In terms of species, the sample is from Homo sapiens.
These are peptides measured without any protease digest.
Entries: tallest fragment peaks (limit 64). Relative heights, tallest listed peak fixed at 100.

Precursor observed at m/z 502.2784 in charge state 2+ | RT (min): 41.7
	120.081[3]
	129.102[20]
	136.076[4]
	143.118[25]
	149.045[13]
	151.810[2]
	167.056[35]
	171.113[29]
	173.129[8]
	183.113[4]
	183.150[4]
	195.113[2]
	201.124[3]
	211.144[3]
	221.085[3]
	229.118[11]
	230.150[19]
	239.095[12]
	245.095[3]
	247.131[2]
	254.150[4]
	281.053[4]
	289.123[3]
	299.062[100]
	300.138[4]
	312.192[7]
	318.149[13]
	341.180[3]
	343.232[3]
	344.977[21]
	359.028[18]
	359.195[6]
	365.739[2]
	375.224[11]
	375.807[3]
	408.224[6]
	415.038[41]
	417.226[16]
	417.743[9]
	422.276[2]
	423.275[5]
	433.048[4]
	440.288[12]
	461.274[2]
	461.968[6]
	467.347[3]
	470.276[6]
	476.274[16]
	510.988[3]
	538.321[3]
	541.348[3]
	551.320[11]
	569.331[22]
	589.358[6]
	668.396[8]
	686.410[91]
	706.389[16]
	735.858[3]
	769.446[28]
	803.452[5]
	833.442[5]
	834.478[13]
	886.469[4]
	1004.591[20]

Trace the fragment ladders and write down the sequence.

A neutral mass of 1002.542 Da follows from the precursor at m/z 502.2784 with charge 2+.

The y series is read from the C-terminus and starts from water plus a proton (19.018):
y2 247.131: +228.113 = tentatively D + L/I, or E + V, or M + P, order unknown
y3 375.224: +128.093 = K
y4 476.274: +101.050 = T
y5 589.358: +113.084 = L/I
y6 686.410: +97.052 = P
y7 833.442: +147.032 = M(+15.99)
End of the y ladder to MH+: 170.11 = tentatively A + V, or G + L/I, order unknown

Stepping through the b ions from the N-terminus, beginning from a proton (1.007):
b2 171.113: +170.106 = tentatively A + V, or G + L/I, order unknown
b3 318.149: +147.036 = M(+15.99)
b? 886.469: +568.320 = a gap (residues unknown)
Step from the last b ion to MH+ less water: 99.07 = V

b 886.469 plus y 247.131 differs from the neutral mass plus two protons by 129.04 = E

Together the steps give <170.106>M(ox)PLTKEV, with each open stretch written as its mass. Read L as L or I.

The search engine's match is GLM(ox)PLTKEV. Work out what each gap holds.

GL weighs 170.106, for the gap of 170.106.
Its calculated mass is 1002.542 Da, and the precursor gives 1002.542.

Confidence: 99%
Explained peaks:
247.131  y2
375.224  y3
476.274  y4
589.358  y5
686.410  y6
833.442  y7
417.226  y7²⁺
171.113  b2
318.149  b3
886.469  b8
229.118  y2-H2O
668.396  y6-H2O
769.446  y7-CH4SO
408.224  y7-H2O²⁺
254.150  b3-CH4SO
300.138  b3-H2O
143.118  a2
312.192  internal PLT
341.180  internal TKE-H2O
343.232  internal LTK
359.195  internal TKE
440.288  internal PLTK
569.331  internal PLTKE